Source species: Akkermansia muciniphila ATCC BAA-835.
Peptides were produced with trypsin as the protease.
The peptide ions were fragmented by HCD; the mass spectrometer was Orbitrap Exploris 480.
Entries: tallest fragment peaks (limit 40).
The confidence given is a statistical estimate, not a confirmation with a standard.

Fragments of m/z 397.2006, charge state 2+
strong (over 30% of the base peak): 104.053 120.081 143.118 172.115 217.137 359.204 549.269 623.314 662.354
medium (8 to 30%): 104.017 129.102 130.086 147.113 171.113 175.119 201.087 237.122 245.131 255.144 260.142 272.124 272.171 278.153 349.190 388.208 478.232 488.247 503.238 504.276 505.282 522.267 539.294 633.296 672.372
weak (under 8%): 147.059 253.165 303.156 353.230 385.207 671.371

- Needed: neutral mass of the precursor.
  Mass (neutral) 792.387 Da, computed as (m/z − 1.00728) × 2.

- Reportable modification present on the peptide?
  None.

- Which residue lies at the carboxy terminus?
  That is lysine (K).

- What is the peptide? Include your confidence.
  {"MIAEAMK": "almost certain, 99%"}

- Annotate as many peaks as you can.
  217.137 a2 | 549.269 y5 | 104.053 imm M | 662.354 y6 | 272.124 AEA internal | 129.102 y1-H2O | 349.190 y3 | 147.113 y1 | 278.153 y2 | 260.142 y2-H2O | 245.131 b2 | 478.232 y4 | 130.086 y1-NH3 | 201.087 AE internal | 385.207 IAEA internal